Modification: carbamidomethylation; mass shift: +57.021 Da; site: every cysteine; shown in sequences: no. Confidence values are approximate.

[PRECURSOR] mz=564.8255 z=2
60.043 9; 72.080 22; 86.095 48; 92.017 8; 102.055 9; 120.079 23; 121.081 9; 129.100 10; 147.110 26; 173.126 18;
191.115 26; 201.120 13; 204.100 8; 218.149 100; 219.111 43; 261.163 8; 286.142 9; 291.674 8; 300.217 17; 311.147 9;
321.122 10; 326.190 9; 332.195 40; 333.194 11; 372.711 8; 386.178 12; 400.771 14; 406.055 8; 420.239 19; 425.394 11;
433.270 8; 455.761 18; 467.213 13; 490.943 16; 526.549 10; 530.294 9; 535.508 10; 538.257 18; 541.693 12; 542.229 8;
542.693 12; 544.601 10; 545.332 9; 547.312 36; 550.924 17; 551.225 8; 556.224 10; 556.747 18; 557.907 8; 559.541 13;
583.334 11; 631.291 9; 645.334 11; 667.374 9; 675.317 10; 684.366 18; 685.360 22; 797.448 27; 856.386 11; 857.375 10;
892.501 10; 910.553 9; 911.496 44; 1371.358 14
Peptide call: AFLLHTIDAK
Posterior probability: 99%
Alternatives: -
Mods: none
Formula: C53H85N13O14
Monoisotopic mass: 1127.6339 Da
Error: +2.3 ppm
Explained intensity: 43%
Backbone bonds with an ion: 5 of 9
Protein match: ABC transporter substrate-binding protein (tppA, I3R0K5)
Location: 212-221
Protein's organism: Haloferax mediterranei
Order not shown by the fragments: A1-F2, T6-D8, A9-K10
What each peak is:
* 218.149 = y2
* 547.312 = y5
* 684.366 = y6
* 797.448 = y7
* 910.553 = y8
* 219.111 = b2
* 332.195 = b3
* 291.674 = b5^2
* 911.496 = b8
* 201.120 = y2-NH3
* 333.194 = b6-H2O^2
* 191.115 = a2
* 86.095 = imm(L/I)
* 120.079 = imm(F)

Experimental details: This one is from Haloferax mediterranei ATCC 33500. Proteins were digested with trypsin. The data were collected using CID fragmentation.